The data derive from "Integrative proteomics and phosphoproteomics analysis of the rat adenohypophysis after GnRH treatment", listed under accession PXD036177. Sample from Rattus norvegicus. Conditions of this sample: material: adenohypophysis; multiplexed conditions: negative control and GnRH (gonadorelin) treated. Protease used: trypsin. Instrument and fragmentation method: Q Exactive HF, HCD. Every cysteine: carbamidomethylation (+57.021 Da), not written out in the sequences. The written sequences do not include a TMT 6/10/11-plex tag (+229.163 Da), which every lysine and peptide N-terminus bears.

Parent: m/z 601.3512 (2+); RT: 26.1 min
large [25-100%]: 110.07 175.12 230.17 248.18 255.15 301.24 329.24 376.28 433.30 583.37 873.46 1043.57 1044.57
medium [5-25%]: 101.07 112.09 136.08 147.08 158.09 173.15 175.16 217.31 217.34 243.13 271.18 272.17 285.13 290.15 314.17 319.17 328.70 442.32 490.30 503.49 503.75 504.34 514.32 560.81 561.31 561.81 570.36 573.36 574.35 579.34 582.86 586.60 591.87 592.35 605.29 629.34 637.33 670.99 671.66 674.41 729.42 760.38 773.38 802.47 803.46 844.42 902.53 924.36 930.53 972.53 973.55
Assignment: VLMTQQPR [0.99]
Formula: C49[13C]4H93N14[15N]O14S | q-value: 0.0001 | Order not shown by the fragments: none
Identified fragments:
- 175.12: y1 +R
- 272.17: y2 +P
- 629.34: y5 +TQQ
- 760.38: y6 +M
- 873.46: y7 +L
- 329.24: b1 +V
- 442.32: b2 +L
- 573.36: b3 +M
- 674.41: b4 +T
- 802.47: b5 +Q
- 930.53: b6 +Q
- 158.09: y1-NH3
- 255.15: y2-NH3
- 301.24: a1
- 592.35: parent-H2O++
- 101.07: imm Q
- 112.09: imm R-NH3
- 230.17: whole tag